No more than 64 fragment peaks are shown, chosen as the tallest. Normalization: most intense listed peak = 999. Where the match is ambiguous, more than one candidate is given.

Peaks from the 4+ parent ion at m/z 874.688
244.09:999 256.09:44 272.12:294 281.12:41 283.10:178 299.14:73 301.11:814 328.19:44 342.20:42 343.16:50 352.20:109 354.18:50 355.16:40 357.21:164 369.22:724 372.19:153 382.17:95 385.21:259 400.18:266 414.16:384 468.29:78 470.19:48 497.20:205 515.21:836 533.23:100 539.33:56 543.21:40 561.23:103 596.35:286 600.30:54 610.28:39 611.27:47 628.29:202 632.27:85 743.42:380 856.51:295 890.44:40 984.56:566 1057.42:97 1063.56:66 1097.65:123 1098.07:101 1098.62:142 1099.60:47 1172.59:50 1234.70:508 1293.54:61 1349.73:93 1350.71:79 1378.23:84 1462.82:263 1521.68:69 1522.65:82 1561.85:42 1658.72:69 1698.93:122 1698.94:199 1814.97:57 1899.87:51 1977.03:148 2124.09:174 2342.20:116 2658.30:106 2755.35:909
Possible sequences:
1) (+57.02)-DAGVDIIPSNDFAFYDHVLDHIQLFGAVPPR | 0.70
2) something unlisted | 0.30
Assigned peaks: b2 244.09, int GVD 272.12, int PSN-H2O 281.12, b3-H2O 283.10, int PSN 299.14, b3 301.11, int VDI 328.19, int DII 342.20, int AGVD 343.16, y3-NH3 352.20, y3 369.22, a4 372.19, b4-H2O 382.17, int GVDI 385.21, b4 400.18, int PSND 414.16, y4 468.29, b5-H2O 497.20, b5 515.21, y5 539.33, int PSNDF 561.23, y6 596.35, a6 600.30, b6-H2O 610.28, b6 628.29, int PSNDFA 632.27, y7 743.42, y8 856.51, y9 984.56, y10 1097.65, y19^2 1098.07, y11 1234.70, y12 1349.73, y13 1462.82, y15 1698.94, y17 1977.03, y18 2124.09, y20 2342.20, y23 2658.30, y24 2755.35

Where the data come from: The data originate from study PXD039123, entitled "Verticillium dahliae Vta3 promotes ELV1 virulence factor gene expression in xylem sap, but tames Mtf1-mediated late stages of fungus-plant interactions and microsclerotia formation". The sample under study is from Verticillium dahliae JR2. Experimental condition: strain: JR2; material: mycelium; medium: potato dextrose medium; time: 5 days growth; extract: GFP-Trap pull-down eluate. Protease: trypsin. The mass spectrometer used for acquisition was Q Exactive HF. The software merged each recognised isotope cluster into one peak at charge 1.